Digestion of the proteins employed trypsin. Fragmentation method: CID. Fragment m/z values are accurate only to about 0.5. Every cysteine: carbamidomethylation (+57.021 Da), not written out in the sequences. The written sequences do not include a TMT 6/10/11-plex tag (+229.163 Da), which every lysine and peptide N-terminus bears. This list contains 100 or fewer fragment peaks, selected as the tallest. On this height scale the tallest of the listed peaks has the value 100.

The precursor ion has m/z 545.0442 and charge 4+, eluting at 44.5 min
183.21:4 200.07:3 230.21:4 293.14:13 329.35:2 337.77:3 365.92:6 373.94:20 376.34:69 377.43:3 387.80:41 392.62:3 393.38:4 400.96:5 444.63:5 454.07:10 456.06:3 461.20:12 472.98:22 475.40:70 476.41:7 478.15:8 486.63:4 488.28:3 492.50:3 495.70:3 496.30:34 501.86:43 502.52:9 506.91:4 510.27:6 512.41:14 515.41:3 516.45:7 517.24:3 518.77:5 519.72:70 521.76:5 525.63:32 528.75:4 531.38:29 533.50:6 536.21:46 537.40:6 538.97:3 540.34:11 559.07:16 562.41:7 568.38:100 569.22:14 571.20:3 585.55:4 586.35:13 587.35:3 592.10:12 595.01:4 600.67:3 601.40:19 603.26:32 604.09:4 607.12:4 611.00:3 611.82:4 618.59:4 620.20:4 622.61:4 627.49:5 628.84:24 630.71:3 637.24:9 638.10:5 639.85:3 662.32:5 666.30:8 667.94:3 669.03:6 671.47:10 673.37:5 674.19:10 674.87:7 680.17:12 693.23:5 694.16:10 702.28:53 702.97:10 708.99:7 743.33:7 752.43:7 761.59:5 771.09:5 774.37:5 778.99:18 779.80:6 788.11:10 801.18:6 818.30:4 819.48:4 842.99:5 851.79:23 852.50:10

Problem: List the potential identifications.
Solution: YFPHFDVSHGSAQVK, probability 0.99

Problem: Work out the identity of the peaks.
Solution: [(376.34, "y1"), (475.40, "y2"), (603.26, "y3"), (761.59, "y5"), (628.84, "y10^2"), (702.28, "y11^2"), (393.38, "b1"), (540.34, "b2"), (637.24, "b3"), (774.37, "b4"), (387.80, "b4^2"), (461.20, "b5^2"), (568.38, "b7^2"), (454.07, "b9^3"), (788.11, "b12^2"), (525.63, "b12^3"), (851.79, "b13^2"), (586.35, "y3-NH3"), (671.47, "b9-H2O^2"), (778.99, "b12-H2O^2"), (512.41, "a2"), (377.43, "y1 isotope"), (476.41, "y2 isotope"), (587.35, "y3-NH3 isotope"), (604.09, "y3 isotope"), (638.10, "b3 isotope")]